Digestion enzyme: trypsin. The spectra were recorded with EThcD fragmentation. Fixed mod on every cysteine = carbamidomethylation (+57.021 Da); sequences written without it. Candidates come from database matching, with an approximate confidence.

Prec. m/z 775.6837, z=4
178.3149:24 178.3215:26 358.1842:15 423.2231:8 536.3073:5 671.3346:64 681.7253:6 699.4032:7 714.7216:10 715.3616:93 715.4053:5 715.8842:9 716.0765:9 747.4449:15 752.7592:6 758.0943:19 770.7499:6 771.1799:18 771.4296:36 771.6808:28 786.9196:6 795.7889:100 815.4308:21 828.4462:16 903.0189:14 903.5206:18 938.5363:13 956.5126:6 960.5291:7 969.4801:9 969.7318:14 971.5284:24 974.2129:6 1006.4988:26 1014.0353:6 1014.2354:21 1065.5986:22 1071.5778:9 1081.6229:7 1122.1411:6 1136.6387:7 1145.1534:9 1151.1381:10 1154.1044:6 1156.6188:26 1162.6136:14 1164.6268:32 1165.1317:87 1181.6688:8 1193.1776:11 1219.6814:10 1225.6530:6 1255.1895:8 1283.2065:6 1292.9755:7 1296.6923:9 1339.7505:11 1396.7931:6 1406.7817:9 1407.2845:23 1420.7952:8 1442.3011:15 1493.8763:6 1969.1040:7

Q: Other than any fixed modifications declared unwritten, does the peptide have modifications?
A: No modification to report.

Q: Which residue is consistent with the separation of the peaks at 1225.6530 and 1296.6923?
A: The spacing comes out at 71.0393. That corresponds to alanine (A), residue mass 71.0371.

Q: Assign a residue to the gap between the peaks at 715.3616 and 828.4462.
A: A residue mass of 113.0841, that of leucine or isoleucine (L/I), matches the observed gap of 113.0846.

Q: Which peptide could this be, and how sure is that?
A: YEILGAHGILPLKADPVALATQLPPDTASK (confidence 0.99)

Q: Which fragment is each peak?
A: 715.3616: y7, 358.1842: y7 2+, 828.4462: y8 +L, 956.5126: y9 +Q, 716.0765: y21 3+, 1225.6530: z12, 1296.6923: z13 +A, 960.5291: z19 2+, 1065.5986: z21 2+ +LP, 1122.1411: z22 2+ +I, 1283.2065: z26 2+, 1339.7505: z27 2+ +L, 974.2129: z29 3+ +EI, 681.7253: b20 3+, 715.4053: b21 3+ +T, 1136.6387: b22 2+ +Q, 758.0943: b22 3+, 1193.1776: b23 2+ +L, 795.7889: b23 3+, 423.2231: c3 +YEI, 536.3073: c4 +L, 971.5284: c9, 1181.6688: c11 +LP, 1493.8763: c14 +LKA, 747.4449: c14 2+, 903.0189: c17 2+ +DPV, 938.5363: c18 2+ +A, 1145.1534: c22 2+, 1406.7817: c27 2+, 1442.3011: c28 2+ +A, 771.1799: p-H2O 4+, 771.4296: p-NH3 4+, 771.6808: p-NH3 4+ isotope, 903.5206: c17 2+ isotope, 1407.2845: c27 2+ isotope

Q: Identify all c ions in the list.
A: c3, c4, c9, c11, c14, c17, c18, c22, c27 and c28.

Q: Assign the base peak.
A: The peak at m/z 795.7889 is b23 3+: the first 23 residues (YEILGAHGILPLKADPVALATQL), charge 3+.

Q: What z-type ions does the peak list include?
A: z12, z13, z19, z21, z22, z26, z27 and z29.

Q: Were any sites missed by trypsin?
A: missed=1; after K13.